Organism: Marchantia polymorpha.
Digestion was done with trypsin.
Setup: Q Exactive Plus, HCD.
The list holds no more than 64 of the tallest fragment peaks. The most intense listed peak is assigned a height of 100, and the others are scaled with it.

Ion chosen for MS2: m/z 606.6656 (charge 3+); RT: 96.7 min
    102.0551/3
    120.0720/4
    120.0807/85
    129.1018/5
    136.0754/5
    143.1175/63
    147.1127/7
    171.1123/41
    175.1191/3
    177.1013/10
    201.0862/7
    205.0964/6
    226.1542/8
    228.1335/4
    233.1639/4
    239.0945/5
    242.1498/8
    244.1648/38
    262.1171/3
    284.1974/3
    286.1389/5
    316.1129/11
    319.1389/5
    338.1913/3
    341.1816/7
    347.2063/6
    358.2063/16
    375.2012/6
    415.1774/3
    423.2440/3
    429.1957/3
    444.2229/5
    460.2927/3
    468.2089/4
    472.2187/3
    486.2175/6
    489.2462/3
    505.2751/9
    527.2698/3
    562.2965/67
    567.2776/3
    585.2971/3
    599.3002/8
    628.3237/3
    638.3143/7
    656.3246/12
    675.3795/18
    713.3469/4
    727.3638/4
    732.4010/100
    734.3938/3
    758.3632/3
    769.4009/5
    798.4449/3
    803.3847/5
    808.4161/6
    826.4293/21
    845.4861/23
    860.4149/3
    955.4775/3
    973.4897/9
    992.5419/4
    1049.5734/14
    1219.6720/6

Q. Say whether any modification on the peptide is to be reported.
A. Negative.

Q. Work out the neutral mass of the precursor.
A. Evaluating 3 × (m/z − 1.00728) gives 1816.975 Da.

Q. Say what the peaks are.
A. E immonium 102.0551 | F immonium 120.0807 | y1-H2O+ 129.1018 | a2+ 143.1175 | y1+ 147.1127 | b2+ 171.1123 | internal GF-CO 177.1013 | internal AE 201.0862 | internal GF 205.0964 | y2-H2O+ 226.1542 | internal GLG 228.1335 | b3+ 242.1498 | y2+ 244.1648 | internal FN 262.1171 | internal LGL 284.1974 | internal DLG 286.1389 | internal AED 316.1129 | internal GFN 319.1389 | y6++ 338.1913 | y3-NH3+ 341.1816 | y3+ 358.2063 | internal GLGF 375.2012 | internal VAED 415.1774 | y8++ 423.2440 | internal AEDL 429.1957 | b5-H2O+ 468.2089 | b5+ 486.2175 | y4+ 505.2751 | y5+ 562.2965 | b6+ 599.3002 | a7+ 628.3237 | b7-H2O+ 638.3143 | b7+ 656.3246 | y6+ 675.3795 | y7+ 732.4010 | b8+ 769.4009 | b9-H2O+ 808.4161 | b9+ 826.4293 | y8+ 845.4861 | b10-H2O+ 955.4775 | b10+ 973.4897 | y9+ 992.5419 | y10+ 1049.5734 | y12+ 1219.6720

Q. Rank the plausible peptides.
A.
#1 AVAEDLGLGFLGIGFNPK (near certain, 99%)

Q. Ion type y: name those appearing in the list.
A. y1, y2, y3, y4, y5, y6, y7, y8, y9, y10 and y12.

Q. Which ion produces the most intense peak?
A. The m/z 732.4010 peak is y7+, meaning the last 7 residues (GIGFNPK), charge 1+.

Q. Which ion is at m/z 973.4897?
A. The peak at m/z 973.4897 is the ion b10+, which here means the first 10 residues (AVAEDLGLGF), charge 1+.